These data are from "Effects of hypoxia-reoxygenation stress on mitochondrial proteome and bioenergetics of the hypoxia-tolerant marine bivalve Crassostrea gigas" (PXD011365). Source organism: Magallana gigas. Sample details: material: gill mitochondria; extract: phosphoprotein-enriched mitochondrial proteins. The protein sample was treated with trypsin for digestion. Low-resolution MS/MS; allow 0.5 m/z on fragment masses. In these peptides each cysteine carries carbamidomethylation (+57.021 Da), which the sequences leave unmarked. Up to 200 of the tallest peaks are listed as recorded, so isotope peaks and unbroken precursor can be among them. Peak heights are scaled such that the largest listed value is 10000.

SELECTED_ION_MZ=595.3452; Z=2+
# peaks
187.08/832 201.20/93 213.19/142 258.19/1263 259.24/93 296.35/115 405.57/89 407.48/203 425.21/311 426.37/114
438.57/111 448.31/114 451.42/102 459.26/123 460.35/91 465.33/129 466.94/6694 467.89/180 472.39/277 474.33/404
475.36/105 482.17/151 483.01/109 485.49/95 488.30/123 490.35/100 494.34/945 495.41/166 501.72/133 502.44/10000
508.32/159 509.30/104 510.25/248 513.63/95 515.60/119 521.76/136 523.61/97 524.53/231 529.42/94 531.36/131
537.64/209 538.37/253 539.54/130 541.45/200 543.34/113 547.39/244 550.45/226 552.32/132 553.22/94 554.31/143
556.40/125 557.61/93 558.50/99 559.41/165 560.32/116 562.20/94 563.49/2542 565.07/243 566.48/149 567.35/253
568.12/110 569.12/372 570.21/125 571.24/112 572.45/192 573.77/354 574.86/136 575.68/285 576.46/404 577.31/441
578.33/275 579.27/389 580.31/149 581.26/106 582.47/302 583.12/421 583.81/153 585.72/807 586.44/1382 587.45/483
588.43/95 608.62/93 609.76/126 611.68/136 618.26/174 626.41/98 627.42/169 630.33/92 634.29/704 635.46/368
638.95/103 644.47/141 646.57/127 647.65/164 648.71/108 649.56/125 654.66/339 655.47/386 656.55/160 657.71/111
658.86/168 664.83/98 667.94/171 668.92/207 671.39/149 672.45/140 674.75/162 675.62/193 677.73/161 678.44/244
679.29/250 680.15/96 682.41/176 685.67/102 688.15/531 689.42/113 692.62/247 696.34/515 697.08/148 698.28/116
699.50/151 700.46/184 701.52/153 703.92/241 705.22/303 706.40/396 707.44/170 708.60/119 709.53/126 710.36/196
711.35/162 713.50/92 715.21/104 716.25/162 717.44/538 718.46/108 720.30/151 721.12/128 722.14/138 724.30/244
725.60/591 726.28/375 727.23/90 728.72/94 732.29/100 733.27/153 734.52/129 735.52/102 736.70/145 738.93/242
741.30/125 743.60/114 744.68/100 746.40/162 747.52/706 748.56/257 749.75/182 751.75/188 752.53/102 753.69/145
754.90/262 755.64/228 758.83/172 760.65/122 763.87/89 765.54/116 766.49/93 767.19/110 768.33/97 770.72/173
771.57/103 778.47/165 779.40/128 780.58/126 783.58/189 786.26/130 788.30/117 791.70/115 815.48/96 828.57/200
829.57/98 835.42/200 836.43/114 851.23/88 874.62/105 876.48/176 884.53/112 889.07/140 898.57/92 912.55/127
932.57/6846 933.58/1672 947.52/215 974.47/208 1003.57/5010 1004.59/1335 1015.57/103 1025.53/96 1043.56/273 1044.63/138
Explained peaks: 494.34 [y(4)], 706.40 [y(6)], 835.42 [y(7)], 932.57 [y(8)], 466.94 [y(8)++], 1003.57 [y(9)], 502.44 [y(9)++], 187.08 [b(2)], 258.19 [b(3)], 696.34 [b(7)], 1043.56 [b(10)], 579.27 [b(6)-H2O], 678.44 [b(7)-H2O], 586.44 [precursor-H2O++], 495.41 [y(4) 13C], 580.31 [b(6)-H2O 13C], 707.44 [y(6) 13C], 836.43 [y(7) 13C], 933.58 [y(8) 13C], 1004.59 [y(9) 13C], 1044.63 [b(10) 13C]
Suggested sequence: SVAPELVSFLK
Reliability: 0.99
Chemical formula: C56H92N12O16; Calculated mass: 1188.6754 Da; Mass error: +0.4 ppm; Share of listed intensity explained: 53%; Bond coverage: 6 of 10; Measured neutral mass: 1188.676 Da; Residues the ladder does not order: S1-V2, L6-V7, S8-L10